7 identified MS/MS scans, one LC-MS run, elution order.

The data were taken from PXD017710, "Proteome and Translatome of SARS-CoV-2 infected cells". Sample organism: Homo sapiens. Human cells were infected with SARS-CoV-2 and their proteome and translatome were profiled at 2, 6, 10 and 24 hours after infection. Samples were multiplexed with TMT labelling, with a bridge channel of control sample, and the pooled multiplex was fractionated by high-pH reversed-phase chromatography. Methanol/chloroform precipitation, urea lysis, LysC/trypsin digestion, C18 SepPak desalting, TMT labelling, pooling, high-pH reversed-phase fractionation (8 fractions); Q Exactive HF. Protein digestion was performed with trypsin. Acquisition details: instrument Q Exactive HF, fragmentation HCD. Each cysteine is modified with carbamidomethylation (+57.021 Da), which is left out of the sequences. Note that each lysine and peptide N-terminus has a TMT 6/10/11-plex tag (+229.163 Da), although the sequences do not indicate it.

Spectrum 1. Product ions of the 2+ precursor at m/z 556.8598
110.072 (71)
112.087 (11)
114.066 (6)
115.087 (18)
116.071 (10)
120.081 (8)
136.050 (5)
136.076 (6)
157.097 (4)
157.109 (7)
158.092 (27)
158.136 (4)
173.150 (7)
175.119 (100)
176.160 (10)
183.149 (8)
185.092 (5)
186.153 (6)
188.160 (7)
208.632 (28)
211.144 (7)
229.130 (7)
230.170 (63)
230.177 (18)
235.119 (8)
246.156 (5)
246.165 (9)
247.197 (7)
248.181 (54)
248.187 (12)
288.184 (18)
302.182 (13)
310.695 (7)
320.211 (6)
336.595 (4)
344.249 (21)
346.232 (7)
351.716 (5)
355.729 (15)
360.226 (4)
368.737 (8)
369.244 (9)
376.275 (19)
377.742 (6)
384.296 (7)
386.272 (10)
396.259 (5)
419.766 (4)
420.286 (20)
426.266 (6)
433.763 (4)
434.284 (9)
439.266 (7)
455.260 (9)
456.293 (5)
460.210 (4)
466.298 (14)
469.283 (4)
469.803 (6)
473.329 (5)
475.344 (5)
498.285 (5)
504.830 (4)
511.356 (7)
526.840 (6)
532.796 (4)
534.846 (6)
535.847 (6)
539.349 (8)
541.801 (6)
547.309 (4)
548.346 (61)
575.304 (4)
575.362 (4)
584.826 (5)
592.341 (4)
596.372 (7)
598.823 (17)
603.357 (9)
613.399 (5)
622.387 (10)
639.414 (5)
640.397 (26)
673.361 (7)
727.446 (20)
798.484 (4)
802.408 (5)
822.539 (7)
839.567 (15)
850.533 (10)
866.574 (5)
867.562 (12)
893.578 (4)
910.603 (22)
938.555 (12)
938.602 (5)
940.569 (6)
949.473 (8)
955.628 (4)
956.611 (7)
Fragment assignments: R-NH3 immonium = 112.087, y1-H2O = 157.109, y1-NH3 = 158.092, y1 = 175.119, y2-NH3 = 229.130, intact tag = 230.170, y2 = 246.156, b4-H2O++ = 320.211, b5-H2O++ = 368.737, b5++ = 377.742, b1 = 386.272, b2-NH3 = 426.266, b6++ = 434.284, y4-NH3 = 439.266, y4 = 456.293, b7++ = 469.803, b3-NH3 = 539.349, parent-NH3++ = 548.346, b4-H2O = 639.414, b4-NH3 = 640.397, y7 = 727.446, a6 = 839.567, b6-NH3 = 850.533, b6 = 867.562, a7 = 910.603, b7 = 938.602
Hits:
* RGLTPLAR - 0.90
PTMs: only the fixed ones
Error: +2.0 ppm
Backbone bonds with an ion: 5 of 7
Protein match: Acetyl-CoA acetyltransferase, cytosolic (ACAT2, Q9BWD1)
Taxon: Homo sapiens
Precursor neutral mass: 1111.705 Da

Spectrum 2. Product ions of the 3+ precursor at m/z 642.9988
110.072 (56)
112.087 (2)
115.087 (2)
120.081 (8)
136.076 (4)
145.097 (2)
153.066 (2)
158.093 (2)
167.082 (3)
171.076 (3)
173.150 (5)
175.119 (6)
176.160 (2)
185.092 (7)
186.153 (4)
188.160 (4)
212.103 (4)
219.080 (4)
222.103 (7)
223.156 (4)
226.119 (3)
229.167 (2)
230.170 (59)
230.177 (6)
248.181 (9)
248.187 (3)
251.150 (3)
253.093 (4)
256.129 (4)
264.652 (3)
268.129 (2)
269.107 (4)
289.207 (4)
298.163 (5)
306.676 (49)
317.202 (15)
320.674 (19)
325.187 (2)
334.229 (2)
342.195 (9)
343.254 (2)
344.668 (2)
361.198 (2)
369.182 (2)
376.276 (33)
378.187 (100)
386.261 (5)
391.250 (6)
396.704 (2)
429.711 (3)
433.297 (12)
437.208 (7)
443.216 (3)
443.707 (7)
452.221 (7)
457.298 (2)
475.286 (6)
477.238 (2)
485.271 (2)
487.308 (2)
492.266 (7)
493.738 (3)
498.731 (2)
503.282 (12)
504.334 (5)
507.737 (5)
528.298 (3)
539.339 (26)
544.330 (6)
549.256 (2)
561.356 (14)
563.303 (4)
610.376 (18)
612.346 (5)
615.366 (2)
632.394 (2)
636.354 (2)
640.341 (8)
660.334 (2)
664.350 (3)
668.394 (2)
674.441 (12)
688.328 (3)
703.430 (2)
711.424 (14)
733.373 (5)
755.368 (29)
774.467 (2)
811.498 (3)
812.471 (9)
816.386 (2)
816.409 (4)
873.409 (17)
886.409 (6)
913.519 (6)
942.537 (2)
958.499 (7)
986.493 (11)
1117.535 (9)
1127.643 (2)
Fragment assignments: H immonium = 110.072, Y immonium = 136.076, intact tag = 230.170, int. HD = 253.093, a1 = 289.207, b1 = 317.202, b3++ = 320.674, b4-H2O++ = 369.182, y1 = 376.276, b4++ = 378.187, b5++ = 443.707, a2 = 475.286, b2-H2O = 485.271, b6-H2O++ = 498.731, b2 = 503.282, b6++ = 507.737, y2 = 539.339, b7-H2O++ = 549.256, y3 = 610.376, a3 = 612.346, b3 = 640.341, y4 = 711.424, b4 = 755.368, y5 = 812.471, b5 = 886.409, y6 = 913.519
Hits:
* SWHDMQTTTAYK - 0.99
PTMs: only the fixed ones
Error: +1.8 ppm
Backbone bonds with an ion: 11 of 11
Protein match: Tumor protein D53 (TPD52L1, Q16890)
Taxon: Homo sapiens
Precursor neutral mass: 1925.975 Da

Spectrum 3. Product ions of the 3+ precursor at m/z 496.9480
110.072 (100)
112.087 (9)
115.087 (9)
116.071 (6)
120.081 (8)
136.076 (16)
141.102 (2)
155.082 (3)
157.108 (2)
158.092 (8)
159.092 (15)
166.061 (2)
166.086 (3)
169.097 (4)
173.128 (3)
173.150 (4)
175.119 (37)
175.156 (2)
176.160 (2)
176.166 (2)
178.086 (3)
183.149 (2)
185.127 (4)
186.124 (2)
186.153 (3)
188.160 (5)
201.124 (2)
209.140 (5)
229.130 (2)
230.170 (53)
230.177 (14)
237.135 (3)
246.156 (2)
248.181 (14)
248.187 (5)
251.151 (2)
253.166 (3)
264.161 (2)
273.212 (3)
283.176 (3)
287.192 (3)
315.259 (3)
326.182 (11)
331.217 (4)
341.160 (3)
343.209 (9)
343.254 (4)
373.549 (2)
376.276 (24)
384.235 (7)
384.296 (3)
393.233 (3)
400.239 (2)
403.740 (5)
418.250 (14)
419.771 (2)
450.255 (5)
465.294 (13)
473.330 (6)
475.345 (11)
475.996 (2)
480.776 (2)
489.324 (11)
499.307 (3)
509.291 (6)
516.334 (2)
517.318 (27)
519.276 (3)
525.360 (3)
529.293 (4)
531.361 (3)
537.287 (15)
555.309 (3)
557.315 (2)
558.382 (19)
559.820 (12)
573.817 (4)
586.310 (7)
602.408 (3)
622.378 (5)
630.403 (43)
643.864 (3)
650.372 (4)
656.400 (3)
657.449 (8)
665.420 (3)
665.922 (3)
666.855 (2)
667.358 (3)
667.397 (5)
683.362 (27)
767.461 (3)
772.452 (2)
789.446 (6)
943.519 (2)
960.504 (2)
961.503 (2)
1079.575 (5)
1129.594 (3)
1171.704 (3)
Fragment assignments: R-NH3 immonium = 112.087, Y immonium = 136.076, y1-H2O = 157.108, y1-NH3 = 158.092, W immonium = 159.092, y1 = 175.119, y2-NH3 = 229.130, intact tag = 230.170, y2 = 246.156, y3-NH3 = 326.182, int. PGW = 341.160, y3 = 343.209, b1 = 393.233, b5++ = 403.740, b2 = 450.255, b7++ = 480.776, a3 = 509.291, b3-H2O = 519.276, y4 = 529.293, b3 = 537.287, b8++ = 573.817, y5 = 586.310, a4 = 622.378, b4 = 650.372, y6 = 683.362, b5-NH3 = 789.446, b7-NH3 = 943.519, y10-NH3 = 1079.575, b8-NH3 = 1129.594
Hits:
* YGSLRPGWPAR - 0.99
PTMs: only the fixed ones
Error: +1.4 ppm
Backbone bonds with an ion: 10 of 10
Protein match: Myosin light chain kinase, smooth muscle (MYLK, Q15746)
Taxon: Homo sapiens
Precursor neutral mass: 1487.822 Da

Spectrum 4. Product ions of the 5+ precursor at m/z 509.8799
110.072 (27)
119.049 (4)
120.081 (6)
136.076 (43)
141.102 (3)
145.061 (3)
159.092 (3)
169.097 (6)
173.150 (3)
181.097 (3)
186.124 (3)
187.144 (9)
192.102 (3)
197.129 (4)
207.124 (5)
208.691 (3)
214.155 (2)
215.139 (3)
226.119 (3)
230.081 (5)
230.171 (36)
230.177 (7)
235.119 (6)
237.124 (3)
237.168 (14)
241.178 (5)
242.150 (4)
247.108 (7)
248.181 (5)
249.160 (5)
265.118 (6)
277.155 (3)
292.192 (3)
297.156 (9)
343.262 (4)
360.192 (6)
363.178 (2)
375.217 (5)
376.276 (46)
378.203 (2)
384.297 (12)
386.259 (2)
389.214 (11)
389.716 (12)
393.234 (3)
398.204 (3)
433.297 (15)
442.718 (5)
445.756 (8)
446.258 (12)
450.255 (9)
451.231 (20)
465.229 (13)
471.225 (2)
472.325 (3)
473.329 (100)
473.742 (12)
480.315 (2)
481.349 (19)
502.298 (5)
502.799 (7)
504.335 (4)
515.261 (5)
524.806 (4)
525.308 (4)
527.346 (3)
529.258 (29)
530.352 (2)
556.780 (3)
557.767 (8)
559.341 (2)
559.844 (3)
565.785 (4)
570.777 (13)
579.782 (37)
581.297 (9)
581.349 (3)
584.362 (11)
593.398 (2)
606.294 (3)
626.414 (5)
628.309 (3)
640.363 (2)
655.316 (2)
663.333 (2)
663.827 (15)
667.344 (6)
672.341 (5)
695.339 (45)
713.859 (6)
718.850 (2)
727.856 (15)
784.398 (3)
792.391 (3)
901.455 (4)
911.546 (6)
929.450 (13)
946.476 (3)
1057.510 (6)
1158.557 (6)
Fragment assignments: H immonium = 110.072, Y immonium = 136.076, int. PA-CO = 141.102, int. PA = 169.097, int. TL-CO = 187.144, int. TL-H2O = 197.129, int. PH-CO = 207.124, int. QL-CO = 214.155, int. TL = 215.139, int. QP = 226.119, intact tag = 230.171, int. PH = 235.119, int. YT-CO = 237.124, y2++ = 237.168, int. QL = 242.150, int. YT-H2O = 247.108, int. LY-CO = 249.160, int. YT = 265.118, int. LY = 277.155, int. PAQ = 297.156, int. LYT-H2O = 360.192, int. PHQ = 363.178, y1 = 376.276, int. LYT = 378.203, b1 = 393.234, int. QTPA = 398.204, b2 = 450.255, b6++ = 465.229, y2 = 473.329, b7++ = 529.258, b8-H2O++ = 570.777, b8++ = 579.782, b3 = 581.297, y3-NH3 = 584.362, b9++ = 628.309, b10-NH3++ = 655.316, b10++ = 663.827, a4 = 667.344, b4 = 695.339, b11-H2O++ = 718.850, b11++ = 727.856, b12++ = 784.398, b5 = 792.391, a6 = 901.455, b6 = 929.450, b7 = 1057.510, b8 = 1158.557
Hits:
* YGMNPHQTPAQLYTLQPK - 0.99
PTMs: only the fixed ones
Error: +2.6 ppm
Backbone bonds with an ion: 14 of 17
Protein match: Bifunctional purine biosynthesis protein ATIC (ATIC, P31939)
Taxon: Homo sapiens
Precursor neutral mass: 2544.363 Da

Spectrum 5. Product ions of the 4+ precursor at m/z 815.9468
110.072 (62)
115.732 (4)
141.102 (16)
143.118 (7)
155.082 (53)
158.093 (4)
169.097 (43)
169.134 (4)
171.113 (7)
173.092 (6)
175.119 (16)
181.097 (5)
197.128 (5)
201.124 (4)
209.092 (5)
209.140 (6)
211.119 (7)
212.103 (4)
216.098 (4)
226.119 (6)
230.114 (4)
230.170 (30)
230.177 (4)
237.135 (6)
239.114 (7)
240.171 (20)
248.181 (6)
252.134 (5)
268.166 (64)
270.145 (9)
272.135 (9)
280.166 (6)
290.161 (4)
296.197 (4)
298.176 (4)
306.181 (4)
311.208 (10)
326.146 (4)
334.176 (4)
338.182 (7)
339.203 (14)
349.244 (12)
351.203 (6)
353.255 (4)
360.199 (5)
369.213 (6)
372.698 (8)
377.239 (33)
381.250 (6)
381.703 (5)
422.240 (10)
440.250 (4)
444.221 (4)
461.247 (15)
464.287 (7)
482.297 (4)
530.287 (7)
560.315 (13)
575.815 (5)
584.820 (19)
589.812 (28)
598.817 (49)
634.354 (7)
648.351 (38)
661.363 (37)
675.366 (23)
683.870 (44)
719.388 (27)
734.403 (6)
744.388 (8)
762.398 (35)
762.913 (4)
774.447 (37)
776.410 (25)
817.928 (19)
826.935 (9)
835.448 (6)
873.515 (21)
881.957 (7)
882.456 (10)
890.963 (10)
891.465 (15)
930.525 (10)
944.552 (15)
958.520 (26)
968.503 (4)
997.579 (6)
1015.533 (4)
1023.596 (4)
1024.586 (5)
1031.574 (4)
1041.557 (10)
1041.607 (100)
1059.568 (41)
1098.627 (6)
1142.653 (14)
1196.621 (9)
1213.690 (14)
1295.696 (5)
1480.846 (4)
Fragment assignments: H immonium = 110.072, int. PA-CO = 141.102, int. VA-CO = 143.118, int. PG = 155.082, y1-NH3 = 158.093, int. PA = 169.097, int. PV-CO = 169.134, int. VA = 171.113, int. AT = 173.092, y1 = 175.119, int. PV = 197.128, int. VT = 201.124, int. HV-CO = 209.140, int. TH-CO = 211.119, int. TQ-H2O = 212.103, int. NT = 216.098, int. QP = 226.119, int. TQ = 230.114, intact tag = 230.170, int. HV = 237.135, int. TH = 239.114, int. ATP-H2O = 252.134, int. PGL = 268.166, int. ATP = 270.145, y2-NH3 = 272.135, int. PVT-H2O = 280.166, int. PVT = 298.176, int. VTH = 338.182, int. PGLA = 339.203, a1 = 349.244, y3 = 360.199, int. TPAV = 369.213, b1 = 377.239, int. PAVI = 381.250, int. PGLAT = 440.250, y4-NH3 = 444.221, y4 = 461.247, int. PAVIT = 482.297, y5 = 560.315, b9-H2O++ = 589.812, b9++ = 598.817, b10++ = 648.351, y6 = 661.363, b4 = 675.366, b11++ = 683.870, b12++ = 719.388, a5 = 734.403, b5-H2O = 744.388, b5 = 762.398, y7 = 774.447, b13++ = 776.410, b14-H2O++ = 817.928, b14++ = 826.935, y8 = 873.515, b15-H2O++ = 881.957, b15-NH3++ = 882.456, b15++ = 890.963, b15++ M+1 = 891.465, a7 = 930.525, y9 = 944.552, b7 = 958.520, b18-H2O++ = 1015.533, y10-H2O = 1023.596, y10-NH3 = 1024.586, a8 = 1031.574, b8-H2O = 1041.557, y10 = 1041.607, b8 = 1059.568, y11 = 1142.653, b9 = 1196.621, y12 = 1213.690, b10 = 1295.696, y15 = 1480.846
Hits:
* FPSNSPVTHVAANTQPGLATPAVITVTANR - 0.99
PTMs: only the fixed ones
Error: +2.0 ppm
Backbone bonds with an ion: 23 of 29
Protein match: Lipopolysaccharide-responsive and beige-like anchor protein (LRBA, P50851)
Taxon: Homo sapiens
Precursor neutral mass: 3259.758 Da

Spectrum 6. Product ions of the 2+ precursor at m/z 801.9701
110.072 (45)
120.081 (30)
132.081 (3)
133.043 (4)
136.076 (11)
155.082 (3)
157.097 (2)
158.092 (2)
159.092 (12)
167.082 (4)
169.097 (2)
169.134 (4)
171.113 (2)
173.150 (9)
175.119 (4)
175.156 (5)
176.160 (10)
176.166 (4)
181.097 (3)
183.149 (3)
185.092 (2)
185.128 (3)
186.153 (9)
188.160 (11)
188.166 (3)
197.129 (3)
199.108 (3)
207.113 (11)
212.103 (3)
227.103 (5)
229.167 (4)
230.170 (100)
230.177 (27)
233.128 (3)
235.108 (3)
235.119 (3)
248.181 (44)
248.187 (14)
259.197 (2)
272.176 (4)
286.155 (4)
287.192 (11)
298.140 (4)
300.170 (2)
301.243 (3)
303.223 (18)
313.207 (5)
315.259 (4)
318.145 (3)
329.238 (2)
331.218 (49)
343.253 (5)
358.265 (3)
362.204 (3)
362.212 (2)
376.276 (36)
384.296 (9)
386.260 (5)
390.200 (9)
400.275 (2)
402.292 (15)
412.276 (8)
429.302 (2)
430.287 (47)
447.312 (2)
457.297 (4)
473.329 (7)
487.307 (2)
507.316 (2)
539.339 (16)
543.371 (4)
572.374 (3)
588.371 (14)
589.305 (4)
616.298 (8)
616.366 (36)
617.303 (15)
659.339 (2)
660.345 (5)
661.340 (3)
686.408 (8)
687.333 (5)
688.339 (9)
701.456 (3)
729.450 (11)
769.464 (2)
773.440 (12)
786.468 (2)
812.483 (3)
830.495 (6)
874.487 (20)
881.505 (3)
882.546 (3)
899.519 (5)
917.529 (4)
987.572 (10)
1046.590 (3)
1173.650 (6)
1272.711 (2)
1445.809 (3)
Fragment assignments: F immonium = 120.081, Y immonium = 136.076, W immonium = 159.092, int. SF-CO = 207.113, intact tag = 230.170, int. SF = 235.108, int. WI-CO = 272.176, int. VW = 286.155, int. WI = 300.170, a1 = 303.223, b1 = 331.218, y1-H2O = 358.265, y1 = 376.276, a2 = 402.292, b2-H2O = 412.276, b2 = 430.287, y2 = 539.339, a3 = 588.371, b3 = 616.366, y3 = 686.408, a4 = 701.456, b4 = 729.450, y4 = 773.440, b5-H2O = 812.483, b5 = 830.495, y5 = 874.487, b6-H2O = 899.519, b6 = 917.529, y6 = 987.572, b7-H2O = 1046.590, y7 = 1173.650, y8 = 1272.711
Hits:
* TVWITSFYK - 0.99
PTMs: only the fixed ones
Error: +2.1 ppm
Backbone bonds with an ion: 8 of 8
Protein match: Amino acid transporter heavy chain SLC3A1 (SLC3A1, Q07837)
Taxon: Homo sapiens
Precursor neutral mass: 1601.926 Da

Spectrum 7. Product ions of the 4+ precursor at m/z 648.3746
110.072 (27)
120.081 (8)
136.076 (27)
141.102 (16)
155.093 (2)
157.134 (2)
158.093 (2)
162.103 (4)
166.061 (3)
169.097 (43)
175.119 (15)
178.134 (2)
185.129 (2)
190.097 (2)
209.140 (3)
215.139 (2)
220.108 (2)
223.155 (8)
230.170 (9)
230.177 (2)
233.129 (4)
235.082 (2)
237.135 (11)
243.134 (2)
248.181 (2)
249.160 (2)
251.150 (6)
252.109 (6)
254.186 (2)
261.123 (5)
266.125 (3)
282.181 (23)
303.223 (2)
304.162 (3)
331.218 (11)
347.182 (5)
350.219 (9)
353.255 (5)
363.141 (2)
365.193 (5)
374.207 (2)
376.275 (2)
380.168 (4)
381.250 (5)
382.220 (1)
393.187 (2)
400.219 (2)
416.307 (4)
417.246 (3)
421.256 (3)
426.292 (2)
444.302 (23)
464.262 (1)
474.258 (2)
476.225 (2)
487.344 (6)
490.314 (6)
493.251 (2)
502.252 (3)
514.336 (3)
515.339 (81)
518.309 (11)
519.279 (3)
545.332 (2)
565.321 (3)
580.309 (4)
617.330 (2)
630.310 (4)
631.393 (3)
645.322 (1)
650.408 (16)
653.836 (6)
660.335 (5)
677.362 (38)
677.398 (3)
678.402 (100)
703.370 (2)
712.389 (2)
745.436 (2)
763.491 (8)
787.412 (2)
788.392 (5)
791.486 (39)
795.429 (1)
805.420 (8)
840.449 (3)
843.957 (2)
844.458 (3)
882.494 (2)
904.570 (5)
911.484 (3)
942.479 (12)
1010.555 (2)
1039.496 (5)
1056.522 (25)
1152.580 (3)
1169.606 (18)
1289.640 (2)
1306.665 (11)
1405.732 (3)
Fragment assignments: H immonium = 110.072, Y immonium = 136.076, int. PA-CO = 141.102, int. LA-CO = 157.134, y1-NH3 = 158.093, int. PA = 169.097, y1 = 175.119, int. LA = 185.129, int. VH-CO = 209.140, int. LE-CO = 215.139, int. HI-CO = 223.155, intact tag = 230.170, int. PY-CO = 233.129, int. VH = 237.135, int. LE = 243.134, int. HI = 251.150, int. NH = 252.109, int. PY = 261.123, int. HQ = 266.125, int. LPA = 282.181, a1 = 303.223, y2 = 304.162, b1 = 331.218, int. IVH = 350.219, int. HIN = 365.193, int. PYL = 374.207, int. NHQ = 380.168, int. PAIV = 381.250, y3-NH3 = 400.219, a2 = 416.307, y3 = 417.246, int. AIVH = 421.256, b2-H2O = 426.292, b2 = 444.302, int. VHIN = 464.262, a3 = 487.344, int. INHQ = 493.251, int. HINH = 502.252, b3 = 515.339, int. PAIVH = 518.309, y4 = 580.309, int. PAIVHI = 631.393, y10-NH3++ = 645.322, a4 = 650.408, y10++ = 653.836, y5-NH3 = 660.335, y5 = 677.362, b4 = 678.402, y11++ = 703.370, a5 = 763.491, y6-H2O = 787.412, y6-NH3 = 788.392, b5 = 791.486, y13++ = 795.429, y6 = 805.420, y14++ = 843.957, y14++ M+1 = 844.458, b6 = 904.570, y7 = 942.479, y8-NH3 = 1039.496, y8 = 1056.522, y9-NH3 = 1152.580, y9 = 1169.606, y10-NH3 = 1289.640, y10 = 1306.665, y11 = 1405.732
Hits:
* TLAYLLPAIVHINHQPYLER - 0.99
PTMs: only the fixed ones
Error: +2.3 ppm
Backbone bonds with an ion: 18 of 19
Protein match: Probable ATP-dependent RNA helicase DDX17 (DDX17, Q92841)
Taxon: Homo sapiens
Precursor neutral mass: 2589.469 Da